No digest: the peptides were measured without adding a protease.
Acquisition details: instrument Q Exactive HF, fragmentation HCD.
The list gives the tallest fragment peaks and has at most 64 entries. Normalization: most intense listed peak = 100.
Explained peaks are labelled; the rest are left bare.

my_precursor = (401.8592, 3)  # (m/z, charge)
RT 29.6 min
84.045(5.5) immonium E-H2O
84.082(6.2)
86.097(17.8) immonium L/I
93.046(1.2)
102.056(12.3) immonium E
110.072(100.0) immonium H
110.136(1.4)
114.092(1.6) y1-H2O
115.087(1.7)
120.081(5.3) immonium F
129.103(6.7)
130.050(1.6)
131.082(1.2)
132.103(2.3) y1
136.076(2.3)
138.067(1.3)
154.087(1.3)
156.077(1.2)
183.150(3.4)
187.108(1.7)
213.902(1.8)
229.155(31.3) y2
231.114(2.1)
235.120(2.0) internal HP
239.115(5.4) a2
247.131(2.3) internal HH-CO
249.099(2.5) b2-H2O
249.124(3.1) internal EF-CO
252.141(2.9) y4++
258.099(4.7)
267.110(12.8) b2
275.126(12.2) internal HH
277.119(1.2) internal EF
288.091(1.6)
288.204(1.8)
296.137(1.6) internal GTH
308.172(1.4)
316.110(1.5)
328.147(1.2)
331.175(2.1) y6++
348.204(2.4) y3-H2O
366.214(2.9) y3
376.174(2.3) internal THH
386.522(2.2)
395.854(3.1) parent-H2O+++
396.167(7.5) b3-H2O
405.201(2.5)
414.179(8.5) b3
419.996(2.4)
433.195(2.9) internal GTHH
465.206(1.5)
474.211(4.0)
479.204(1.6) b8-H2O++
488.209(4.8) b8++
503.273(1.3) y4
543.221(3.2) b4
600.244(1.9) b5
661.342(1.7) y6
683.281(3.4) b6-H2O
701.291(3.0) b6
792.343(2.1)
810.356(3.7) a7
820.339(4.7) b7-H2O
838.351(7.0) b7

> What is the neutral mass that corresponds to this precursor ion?
1202.556 Da, calculated as (m/z − 1.00728) × 3.

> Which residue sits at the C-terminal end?
L/I, that is, leucine or isoleucine.

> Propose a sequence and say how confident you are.
1. HEFEGTHHPL 0.99

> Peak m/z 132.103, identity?
m/z 132.103: y1, the last residue (L), charge 1+.